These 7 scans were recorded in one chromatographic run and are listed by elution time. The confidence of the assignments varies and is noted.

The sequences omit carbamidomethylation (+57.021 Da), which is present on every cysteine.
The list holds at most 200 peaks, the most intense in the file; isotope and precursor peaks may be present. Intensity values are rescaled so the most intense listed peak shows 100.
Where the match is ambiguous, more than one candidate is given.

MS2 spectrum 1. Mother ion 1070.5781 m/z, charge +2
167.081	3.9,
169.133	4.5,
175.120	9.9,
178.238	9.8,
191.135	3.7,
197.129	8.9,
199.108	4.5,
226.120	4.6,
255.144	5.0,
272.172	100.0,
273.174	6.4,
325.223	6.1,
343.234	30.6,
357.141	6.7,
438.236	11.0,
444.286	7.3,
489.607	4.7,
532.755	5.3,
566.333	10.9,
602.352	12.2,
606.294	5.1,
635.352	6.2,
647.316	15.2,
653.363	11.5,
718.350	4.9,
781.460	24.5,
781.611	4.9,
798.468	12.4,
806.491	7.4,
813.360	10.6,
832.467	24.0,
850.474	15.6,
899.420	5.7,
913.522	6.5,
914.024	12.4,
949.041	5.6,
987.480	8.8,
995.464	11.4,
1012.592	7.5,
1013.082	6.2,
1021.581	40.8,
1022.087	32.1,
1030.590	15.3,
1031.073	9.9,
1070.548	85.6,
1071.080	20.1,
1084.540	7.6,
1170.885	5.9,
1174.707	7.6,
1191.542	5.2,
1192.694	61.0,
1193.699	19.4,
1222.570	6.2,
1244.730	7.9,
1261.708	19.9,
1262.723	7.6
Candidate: KSPSGPVKS[Phospho]PPLSPVGTTPVK, 0.90
Monoisotopic mass: 2139.1341 Da
Precursor mass error: +3.5 ppm
Explained intensity: 43%
Cleavages seen: 7 of 20
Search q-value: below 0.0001
Protein: Ashwin (Q922M7)
Position in protein: 181-201
Order taken from the database: K1-V7, P10-S13, P14-V15, G16-T17, P19-K21
What each peak is:
y12: 1192.69
precursor-98^2: 1021.58
precursor-98^2 M+1: 1022.09
y3: 343.23
b8: 781.46
y13-98: 1261.71
y12 M+1: 1193.70
b9-98: 850.47
y8: 798.47
y19-98^2: 914.02
y6: 602.35
b7: 653.36
int(PSGPV): 438.24
int(PSGPVK): 566.33
int(PV): 197.13
y4: 444.29
b7-18: 635.35
y3-18: 325.22
b2-17: 199.11
int(PV-28): 169.13

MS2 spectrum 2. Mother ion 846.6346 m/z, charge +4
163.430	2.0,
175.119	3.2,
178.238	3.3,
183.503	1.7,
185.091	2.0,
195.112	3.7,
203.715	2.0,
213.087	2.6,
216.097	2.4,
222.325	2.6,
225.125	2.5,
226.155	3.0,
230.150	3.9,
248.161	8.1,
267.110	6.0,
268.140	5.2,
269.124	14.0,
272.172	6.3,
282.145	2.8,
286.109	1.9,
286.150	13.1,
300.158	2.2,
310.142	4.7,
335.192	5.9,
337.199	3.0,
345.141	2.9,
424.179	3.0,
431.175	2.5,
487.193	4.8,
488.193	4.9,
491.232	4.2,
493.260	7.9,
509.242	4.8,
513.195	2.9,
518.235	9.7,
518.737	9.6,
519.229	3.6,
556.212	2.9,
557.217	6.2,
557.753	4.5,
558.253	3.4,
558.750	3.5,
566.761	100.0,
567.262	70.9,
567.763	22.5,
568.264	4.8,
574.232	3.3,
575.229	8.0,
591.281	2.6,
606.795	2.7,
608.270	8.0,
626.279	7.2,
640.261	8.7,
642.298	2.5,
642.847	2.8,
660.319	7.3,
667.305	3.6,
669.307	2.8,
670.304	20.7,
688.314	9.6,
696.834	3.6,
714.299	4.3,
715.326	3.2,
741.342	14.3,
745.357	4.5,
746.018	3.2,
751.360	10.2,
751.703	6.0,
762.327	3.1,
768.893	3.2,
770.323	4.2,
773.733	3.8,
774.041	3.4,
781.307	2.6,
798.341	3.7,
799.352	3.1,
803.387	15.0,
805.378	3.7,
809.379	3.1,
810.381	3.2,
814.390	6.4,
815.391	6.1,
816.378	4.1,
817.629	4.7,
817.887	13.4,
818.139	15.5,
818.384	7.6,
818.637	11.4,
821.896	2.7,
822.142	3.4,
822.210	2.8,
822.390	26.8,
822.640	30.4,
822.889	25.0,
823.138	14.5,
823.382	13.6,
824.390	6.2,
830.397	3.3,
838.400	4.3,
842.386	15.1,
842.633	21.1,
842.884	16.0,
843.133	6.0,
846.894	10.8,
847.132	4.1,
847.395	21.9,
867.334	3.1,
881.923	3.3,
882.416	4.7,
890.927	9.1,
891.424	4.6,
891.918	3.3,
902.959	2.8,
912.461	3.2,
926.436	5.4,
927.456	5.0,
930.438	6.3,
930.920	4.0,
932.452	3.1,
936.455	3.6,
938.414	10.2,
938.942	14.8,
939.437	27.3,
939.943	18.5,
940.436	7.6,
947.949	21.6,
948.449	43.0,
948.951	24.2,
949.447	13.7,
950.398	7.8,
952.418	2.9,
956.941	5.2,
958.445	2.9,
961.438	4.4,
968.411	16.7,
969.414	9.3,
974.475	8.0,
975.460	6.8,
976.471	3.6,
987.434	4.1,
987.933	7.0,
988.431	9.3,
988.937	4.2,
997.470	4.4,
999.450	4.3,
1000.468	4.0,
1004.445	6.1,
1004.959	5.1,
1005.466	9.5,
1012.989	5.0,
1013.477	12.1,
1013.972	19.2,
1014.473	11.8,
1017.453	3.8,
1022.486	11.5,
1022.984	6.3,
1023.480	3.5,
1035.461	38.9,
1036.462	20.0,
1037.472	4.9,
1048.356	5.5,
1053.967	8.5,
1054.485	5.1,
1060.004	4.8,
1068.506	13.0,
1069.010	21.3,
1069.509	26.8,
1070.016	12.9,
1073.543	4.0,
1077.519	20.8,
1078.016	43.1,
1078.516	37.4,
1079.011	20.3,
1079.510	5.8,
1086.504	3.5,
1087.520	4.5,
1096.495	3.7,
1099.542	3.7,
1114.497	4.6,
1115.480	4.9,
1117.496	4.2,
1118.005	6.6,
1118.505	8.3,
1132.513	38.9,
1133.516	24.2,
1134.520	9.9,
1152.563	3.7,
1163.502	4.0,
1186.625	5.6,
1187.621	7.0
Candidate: ERPGS[Phospho]TGEGDLVSLRENDMKPPDNTDSASTK, 0.65; alternatively ERPGST[Phospho]GEGDLVSLRENDMKPPDNTDSASTK, 0.30; alternatively ERPGSTGEGDLVS[Phospho]LRENDMKPPDNTDSASTK, 0.05
Protein: G protein-regulated inducer of neurite outgrowth 1 (Gprin1, Q3UNH4)
Position in protein: 215-245
What each peak is for the leading candidate:
y11^2: 566.76
y11^2 M+1: 567.26
b20-98^2 M+1: 1078.02
b18-98^2 M+1: 948.45
y10: 1035.46
y11: 1132.51
b20-98^2 M+2: 1078.52
b17^2: 939.44
b18-98^2 M+2: 948.95
y11 M+1: 1133.52
y11^2 M+2: 567.76
b18-98^2: 947.95
precursor-17^4 M+1: 842.63
b20-98^2: 1077.52
b20-98^2 M+3: 1079.01
y10 M+1: 1036.46
b19-98^2 M+1: 1013.97
b17^2 M+1: 939.94
b10-98: 968.41
precursor-17^4 M+2: 842.88
precursor-17^4: 842.39
b2-17: 269.12
b18-98^2 M+3: 949.45
b15^2: 817.89
b2: 286.15
b19-98^2: 1013.48
b19-98^2 M+2: 1014.47
y9: 938.41
y11 M+2: 1134.52
y10^2: 518.24
y10^2 M+1: 518.74
b18-17^2: 988.43
b10-98 M+1: 969.41
int(PPDNTD): 640.26
b20-17^2 M+1: 1118.51
y2: 248.16
y5: 493.26
b15^2 M+1: 818.38
b18-18^2: 987.93
b20-17^2: 1118.01
b17-18^2: 930.44
precursor-17^4 M+3: 843.13
y3: 335.19
b10-18: 1048.36
y26^3: 926.44
b2-18: 268.14
y10 M+2: 1037.47
y11-17: 1115.48
y11^2 M+3: 568.26
b5-98: 509.24
int(PPD): 310.14
b16^2: 882.42
y11-18: 1114.50
y11-18^2: 557.75
b18-17^2 M+1: 988.94
b20-18^2: 1117.50
b17-17^2: 930.92
y2-18: 230.15
y10-18: 1017.45
y8-18: 805.38
int(PP): 195.11
b7-98: 667.31
y11-18^2 M+2: 558.75
precursor-98^4: 822.14
y11-18^2 M+1: 558.25
b15-98^2: 768.89
b15-17^2: 809.38
int(KP): 226.16
int(TGEG): 345.14
int(PD): 213.09
int(NT): 216.10
int(PD-28): 185.09

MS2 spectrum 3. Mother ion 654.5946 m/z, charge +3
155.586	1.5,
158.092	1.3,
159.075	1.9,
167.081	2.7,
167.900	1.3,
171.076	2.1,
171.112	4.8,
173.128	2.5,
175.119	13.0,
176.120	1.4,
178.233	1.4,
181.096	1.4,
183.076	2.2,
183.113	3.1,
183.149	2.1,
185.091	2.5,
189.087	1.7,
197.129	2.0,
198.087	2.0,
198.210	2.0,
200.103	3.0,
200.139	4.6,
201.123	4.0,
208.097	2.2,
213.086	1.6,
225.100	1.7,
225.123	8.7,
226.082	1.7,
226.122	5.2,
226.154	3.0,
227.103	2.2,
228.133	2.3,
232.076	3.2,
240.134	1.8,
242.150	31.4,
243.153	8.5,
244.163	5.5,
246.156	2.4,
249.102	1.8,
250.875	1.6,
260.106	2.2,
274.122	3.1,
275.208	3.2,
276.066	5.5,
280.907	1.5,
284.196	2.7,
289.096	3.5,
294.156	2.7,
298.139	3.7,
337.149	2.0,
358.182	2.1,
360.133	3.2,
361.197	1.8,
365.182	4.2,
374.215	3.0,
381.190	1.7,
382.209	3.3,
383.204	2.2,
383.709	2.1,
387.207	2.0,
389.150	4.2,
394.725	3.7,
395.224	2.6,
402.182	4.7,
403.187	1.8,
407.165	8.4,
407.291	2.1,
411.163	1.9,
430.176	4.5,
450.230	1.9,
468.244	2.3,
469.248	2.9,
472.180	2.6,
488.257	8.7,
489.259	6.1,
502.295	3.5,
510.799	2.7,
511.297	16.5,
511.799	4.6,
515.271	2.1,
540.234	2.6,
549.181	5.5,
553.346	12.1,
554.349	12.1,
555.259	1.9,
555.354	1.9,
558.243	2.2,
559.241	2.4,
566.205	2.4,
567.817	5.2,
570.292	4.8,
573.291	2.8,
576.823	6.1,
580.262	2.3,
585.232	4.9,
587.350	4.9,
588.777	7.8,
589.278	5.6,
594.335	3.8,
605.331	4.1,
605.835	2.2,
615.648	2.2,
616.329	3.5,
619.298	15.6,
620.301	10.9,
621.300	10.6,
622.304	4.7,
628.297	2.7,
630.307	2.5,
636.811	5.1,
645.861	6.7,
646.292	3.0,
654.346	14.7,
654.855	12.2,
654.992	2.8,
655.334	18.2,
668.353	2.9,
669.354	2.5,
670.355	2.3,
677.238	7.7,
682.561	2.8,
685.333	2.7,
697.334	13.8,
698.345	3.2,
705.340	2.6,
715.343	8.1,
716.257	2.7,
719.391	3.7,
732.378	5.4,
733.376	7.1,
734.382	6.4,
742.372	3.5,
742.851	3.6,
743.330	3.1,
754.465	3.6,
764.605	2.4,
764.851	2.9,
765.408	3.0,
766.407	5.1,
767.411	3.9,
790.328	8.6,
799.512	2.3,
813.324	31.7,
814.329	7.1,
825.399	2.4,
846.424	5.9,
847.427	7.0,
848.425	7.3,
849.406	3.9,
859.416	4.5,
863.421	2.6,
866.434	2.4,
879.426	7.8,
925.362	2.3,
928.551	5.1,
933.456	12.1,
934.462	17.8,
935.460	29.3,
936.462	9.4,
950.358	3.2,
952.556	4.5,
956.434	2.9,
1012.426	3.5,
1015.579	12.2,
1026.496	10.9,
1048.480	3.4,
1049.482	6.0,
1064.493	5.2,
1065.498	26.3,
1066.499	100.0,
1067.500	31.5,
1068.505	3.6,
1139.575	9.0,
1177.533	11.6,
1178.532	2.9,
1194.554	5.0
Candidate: DCLCQLCAQPMSSS[Phospho]PK, 0.70; alternatively DCLCQLCAQPMS[Phospho]SSPK, 0.10; alternatively DCLCQLCAQPMSS[Phospho]SPK, 0.10
What each peak is for the leading candidate:
y7: 813.32
b6: 790.33
y7^2: 407.17
y7-98: 715.34
b5: 677.24
y7 M+1: 814.33
b4: 549.18
b2: 276.07
y2: 244.16
y5: 585.23
b3: 389.15
y9: 1012.43
b7: 950.36
y2-18: 226.15
y6: 716.26
y7-98^2: 358.18
y3: 411.16
Further peaks fit a co-eluting peptide: AVLFCLSEDKK, 2+, precursor 655.35. Ions: b2 171.11, y2 275.21, b3 284.20, y6 719.39, y7 879.43, y8 1026.50, y9 1139.58

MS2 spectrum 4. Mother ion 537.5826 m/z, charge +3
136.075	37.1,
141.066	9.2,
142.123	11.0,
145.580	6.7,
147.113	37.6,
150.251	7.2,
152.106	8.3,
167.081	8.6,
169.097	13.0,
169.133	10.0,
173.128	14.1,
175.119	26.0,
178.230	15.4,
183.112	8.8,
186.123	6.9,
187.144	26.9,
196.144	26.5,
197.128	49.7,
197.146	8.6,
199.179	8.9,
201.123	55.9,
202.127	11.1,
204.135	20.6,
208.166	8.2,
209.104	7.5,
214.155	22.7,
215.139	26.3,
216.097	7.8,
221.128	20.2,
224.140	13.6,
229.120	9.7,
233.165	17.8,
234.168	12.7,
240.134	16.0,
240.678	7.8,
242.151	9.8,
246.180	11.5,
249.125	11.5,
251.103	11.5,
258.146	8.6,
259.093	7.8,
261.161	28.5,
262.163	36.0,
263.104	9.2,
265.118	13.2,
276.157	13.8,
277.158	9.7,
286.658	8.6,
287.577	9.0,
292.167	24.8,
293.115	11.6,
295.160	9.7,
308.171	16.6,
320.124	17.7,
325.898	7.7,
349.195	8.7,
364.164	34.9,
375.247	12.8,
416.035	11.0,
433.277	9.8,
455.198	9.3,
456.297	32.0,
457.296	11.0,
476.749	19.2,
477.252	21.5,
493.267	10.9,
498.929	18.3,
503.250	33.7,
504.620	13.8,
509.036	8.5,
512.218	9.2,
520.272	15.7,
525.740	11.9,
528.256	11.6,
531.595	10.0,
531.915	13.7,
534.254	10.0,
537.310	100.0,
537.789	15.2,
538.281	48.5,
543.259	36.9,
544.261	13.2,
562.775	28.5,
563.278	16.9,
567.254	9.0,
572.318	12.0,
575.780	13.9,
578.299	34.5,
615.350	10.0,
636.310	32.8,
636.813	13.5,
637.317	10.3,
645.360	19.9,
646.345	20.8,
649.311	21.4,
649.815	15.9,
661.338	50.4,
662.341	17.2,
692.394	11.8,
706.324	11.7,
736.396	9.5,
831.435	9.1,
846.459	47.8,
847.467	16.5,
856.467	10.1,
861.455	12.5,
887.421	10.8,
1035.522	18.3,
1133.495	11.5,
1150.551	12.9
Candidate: QIFGDYKT[Phospho]TICGK, 0.95; alternatively QIFGDYKTT[Phospho]ICGK, 0.05
Monoisotopic mass: 1609.7211 Da
Precursor mass error: +3.0 ppm
Explained intensity: 27%
Cleavages seen: 7 of 12
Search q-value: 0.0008
Protein: Myelin proteolipid protein (Plp1, P60202)
Position in protein: 99-111
Order taken from the database: Q1-I2, F3-D5, Y6-T8
What each peak is for the leading candidate:
y6-98: 661.34
y1: 147.11
imm(Y): 136.08
b5-18: 543.26
y3: 364.16
y5: 578.30
y11-98^2: 636.31
y10-98^2: 562.78
a2: 214.16
y4: 477.25
y2: 204.14
y8-98^2: 476.75
int(FGD): 320.12
y6-98 M+1: 662.34
y10-98^2 M+1: 563.28
b2-18: 224.14
y11-98^2 M+1: 636.81
b5-18 M+1: 544.26
y8^2: 525.74
b6-18: 706.32
y11-98^2 M+2: 637.32
b2: 242.15
y2-18: 186.12

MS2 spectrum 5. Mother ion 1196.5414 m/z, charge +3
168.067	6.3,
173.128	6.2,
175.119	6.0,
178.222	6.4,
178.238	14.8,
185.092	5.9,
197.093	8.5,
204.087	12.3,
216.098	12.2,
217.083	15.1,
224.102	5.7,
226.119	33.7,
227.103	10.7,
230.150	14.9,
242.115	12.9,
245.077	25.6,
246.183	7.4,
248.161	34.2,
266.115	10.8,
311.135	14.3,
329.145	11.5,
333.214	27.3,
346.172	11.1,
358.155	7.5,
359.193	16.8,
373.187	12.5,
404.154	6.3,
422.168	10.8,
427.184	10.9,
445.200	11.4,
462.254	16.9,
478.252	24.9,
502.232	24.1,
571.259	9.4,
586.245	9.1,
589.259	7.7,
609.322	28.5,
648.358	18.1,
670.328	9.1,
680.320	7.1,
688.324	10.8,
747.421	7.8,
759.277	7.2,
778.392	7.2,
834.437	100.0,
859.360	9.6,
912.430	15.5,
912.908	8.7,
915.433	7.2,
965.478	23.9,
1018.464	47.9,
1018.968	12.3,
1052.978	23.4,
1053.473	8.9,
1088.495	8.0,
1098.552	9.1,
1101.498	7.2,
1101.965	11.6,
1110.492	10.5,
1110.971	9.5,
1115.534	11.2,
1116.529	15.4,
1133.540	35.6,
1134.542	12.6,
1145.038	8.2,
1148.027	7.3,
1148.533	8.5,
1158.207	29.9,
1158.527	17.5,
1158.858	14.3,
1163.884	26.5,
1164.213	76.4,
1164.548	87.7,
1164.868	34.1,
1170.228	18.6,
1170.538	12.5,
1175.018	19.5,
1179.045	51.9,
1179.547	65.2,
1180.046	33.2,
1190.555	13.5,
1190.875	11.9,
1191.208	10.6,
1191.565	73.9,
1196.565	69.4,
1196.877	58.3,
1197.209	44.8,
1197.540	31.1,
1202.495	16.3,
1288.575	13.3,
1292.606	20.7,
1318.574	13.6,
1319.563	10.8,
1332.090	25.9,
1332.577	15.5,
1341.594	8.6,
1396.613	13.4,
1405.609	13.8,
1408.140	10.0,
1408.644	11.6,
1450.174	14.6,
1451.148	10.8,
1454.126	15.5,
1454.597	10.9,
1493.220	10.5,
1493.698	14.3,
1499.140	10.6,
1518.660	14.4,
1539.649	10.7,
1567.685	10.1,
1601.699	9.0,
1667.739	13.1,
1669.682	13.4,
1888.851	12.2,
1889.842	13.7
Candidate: DELSLEDSSRGESPVTADVSRGS[Phospho]PECVGLTETK, 0.80; alternatively DELSLEDSSRGESPVTADVS[Phospho]RGSPECVGLTETK, 0.10
Protein: Stromal interaction molecule 2 (Stim2, P83093)
Position in protein: 628-660
What each peak is for the leading candidate:
precursor-98^3 M+2: 1164.55
precursor-98^3 M+1: 1164.21
b23-98^2 M+1: 1179.55
b23-98^2: 1179.05
y10: 1133.54
y2: 248.16
b23-98^2 M+2: 1180.05
precursor-98^3: 1163.88
b25-18^2: 1332.09
b2: 245.08
y4: 478.25
y6: 648.36
y3-18: 359.19
y10-17: 1116.53
a2: 217.08
y2-18: 230.15
b28-98^2: 1450.17
b13: 1405.61
b18 M+1: 1889.84
b12: 1318.57
precursor-18^3: 1190.56
y10 M+1: 1134.54
b18: 1888.85
precursor-17^3: 1190.88
b4: 445.20
y10-18: 1115.53
b4-18: 427.18
y27^2: 1451.15
precursor-17^3 M+1: 1191.21
b28^2: 1499.14
y25-17^2: 1341.59
y7: 747.42
b3: 358.16

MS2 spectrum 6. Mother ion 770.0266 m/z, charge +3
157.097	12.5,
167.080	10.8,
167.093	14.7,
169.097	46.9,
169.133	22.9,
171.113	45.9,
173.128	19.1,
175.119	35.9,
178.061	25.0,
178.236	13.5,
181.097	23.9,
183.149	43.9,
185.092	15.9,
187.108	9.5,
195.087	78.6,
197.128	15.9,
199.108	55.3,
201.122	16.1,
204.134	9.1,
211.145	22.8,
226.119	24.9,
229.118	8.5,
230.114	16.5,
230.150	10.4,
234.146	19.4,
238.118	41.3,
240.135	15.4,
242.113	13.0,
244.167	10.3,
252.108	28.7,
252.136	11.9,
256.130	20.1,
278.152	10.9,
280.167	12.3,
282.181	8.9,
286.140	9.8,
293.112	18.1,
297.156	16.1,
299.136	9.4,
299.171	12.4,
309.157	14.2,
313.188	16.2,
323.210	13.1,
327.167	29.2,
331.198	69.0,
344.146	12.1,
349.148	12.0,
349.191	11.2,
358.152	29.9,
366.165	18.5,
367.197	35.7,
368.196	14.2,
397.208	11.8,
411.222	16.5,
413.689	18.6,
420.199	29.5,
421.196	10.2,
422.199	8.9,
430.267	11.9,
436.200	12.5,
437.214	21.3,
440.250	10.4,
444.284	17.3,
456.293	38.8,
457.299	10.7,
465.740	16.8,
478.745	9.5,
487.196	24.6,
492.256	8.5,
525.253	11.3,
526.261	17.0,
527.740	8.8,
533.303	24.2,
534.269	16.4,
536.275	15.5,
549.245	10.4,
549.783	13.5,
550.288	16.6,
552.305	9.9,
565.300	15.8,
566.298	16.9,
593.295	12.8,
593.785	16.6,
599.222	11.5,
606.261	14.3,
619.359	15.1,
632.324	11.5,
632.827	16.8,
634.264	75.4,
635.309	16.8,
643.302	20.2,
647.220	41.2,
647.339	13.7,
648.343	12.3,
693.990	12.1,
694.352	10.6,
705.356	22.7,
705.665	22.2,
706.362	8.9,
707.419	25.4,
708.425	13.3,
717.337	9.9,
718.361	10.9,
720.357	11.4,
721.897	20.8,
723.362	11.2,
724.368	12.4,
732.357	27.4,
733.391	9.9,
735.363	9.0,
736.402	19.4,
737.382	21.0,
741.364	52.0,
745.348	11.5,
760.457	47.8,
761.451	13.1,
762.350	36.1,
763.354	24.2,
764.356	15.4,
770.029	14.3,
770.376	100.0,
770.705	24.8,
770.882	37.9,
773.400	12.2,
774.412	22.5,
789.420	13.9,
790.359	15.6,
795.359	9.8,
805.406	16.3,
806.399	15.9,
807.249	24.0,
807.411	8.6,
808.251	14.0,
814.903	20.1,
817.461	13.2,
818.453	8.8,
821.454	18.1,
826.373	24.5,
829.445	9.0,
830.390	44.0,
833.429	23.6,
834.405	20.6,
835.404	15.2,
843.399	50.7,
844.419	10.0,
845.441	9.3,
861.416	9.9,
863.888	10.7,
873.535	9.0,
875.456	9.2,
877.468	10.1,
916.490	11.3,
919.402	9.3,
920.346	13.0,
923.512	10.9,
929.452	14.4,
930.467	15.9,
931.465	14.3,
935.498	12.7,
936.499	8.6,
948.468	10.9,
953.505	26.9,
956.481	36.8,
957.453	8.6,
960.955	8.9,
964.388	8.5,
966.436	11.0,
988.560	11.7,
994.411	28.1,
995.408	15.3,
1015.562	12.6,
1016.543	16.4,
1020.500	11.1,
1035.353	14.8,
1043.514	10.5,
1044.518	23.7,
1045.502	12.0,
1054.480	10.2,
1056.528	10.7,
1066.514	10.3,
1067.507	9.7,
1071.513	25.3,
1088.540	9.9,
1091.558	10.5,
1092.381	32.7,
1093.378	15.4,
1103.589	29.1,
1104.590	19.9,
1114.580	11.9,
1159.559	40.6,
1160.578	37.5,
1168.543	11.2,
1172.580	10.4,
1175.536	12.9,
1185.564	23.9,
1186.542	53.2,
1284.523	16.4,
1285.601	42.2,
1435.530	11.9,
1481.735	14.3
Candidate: HNS[Phospho]VECLDGLDDISTKLPSK, 0.99
Monoisotopic mass: 2307.0454 Da
Precursor mass error: +5.4 ppm
Explained intensity: 14%
Cleavages seen: 13 of 19
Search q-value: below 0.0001
Protein: G protein-activated inward rectifier potassium channel 1 (Kcnj3, P63250)
Position in protein: 383-402
Order taken from the database: H1-N2, S3-E5, S14-K16, S19-K20
What each peak is:
y3: 331.20
y7: 760.46
b5: 647.22
b9: 1092.38
b4-98: 420.20
y10: 1103.59
b2: 252.11
b9-98: 994.41
b6: 807.25
y10 M+1: 1104.59
y2: 234.15
y4: 444.28
y3-18: 313.19
b9 M+1: 1093.38
b9-98 M+1: 995.41
b8: 1035.35
b6 M+1: 808.25
b7: 920.35
y3-18^2: 157.10
b12: 1435.53
y9: 988.56
b5-98: 549.25
y10^2: 552.31
y8: 873.54

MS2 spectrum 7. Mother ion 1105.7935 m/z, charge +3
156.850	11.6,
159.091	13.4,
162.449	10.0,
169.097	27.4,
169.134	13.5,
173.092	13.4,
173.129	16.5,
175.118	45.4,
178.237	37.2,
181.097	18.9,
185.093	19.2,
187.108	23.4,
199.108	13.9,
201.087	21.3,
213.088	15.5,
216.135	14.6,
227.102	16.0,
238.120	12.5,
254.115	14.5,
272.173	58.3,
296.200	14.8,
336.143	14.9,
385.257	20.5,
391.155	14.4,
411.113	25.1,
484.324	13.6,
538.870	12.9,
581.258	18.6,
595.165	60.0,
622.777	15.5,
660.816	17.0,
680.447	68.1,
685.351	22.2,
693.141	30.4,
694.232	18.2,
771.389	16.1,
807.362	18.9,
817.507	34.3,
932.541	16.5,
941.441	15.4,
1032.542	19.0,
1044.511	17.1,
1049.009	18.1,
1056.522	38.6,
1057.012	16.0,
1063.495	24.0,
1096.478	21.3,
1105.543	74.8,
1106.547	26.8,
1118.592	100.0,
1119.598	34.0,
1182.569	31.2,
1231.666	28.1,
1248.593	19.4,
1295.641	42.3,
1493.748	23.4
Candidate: QDS[Phospho]DS[Phospho]DVVDVEDTEQDFIGEDHPVVIPR, 0.40; alternatively QDS[Phospho]DSDVVDVEDT[Phospho]EQDFIGEDHPVVIPR, 0.25; alternatively QDSDS[Phospho]DVVDVEDT[Phospho]EQDFIGEDHPVVIPR, 0.25
Protein: Calmodulin-regulated spectrin-associated protein 1 (Camsap1, A2AHC3)
Position in protein: 732-759
What each peak is for the leading candidate:
y10: 1118.59
y6: 680.45
y2: 272.17
y1: 175.12
y7: 817.51
y10 M+1: 1119.60
y11: 1231.67
y13: 1493.75
y3: 385.26
y8: 932.54
int(PVV): 296.20
y4: 484.32

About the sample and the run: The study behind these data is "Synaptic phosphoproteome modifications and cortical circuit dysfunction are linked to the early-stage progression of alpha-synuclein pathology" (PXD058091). Taxonomy: Mus musculus. Conditions of this sample: strain: C57; material: sensorimotor cortex homogenate; treatment: monomeric alpha-synuclein (control); time: 3 months post-injection; extract: phosphopeptide enrichment (PolyMAC). The proteins had been digested by trypsin. Fragmentation by HCD; spectra measured on Orbitrap Fusion Lumos.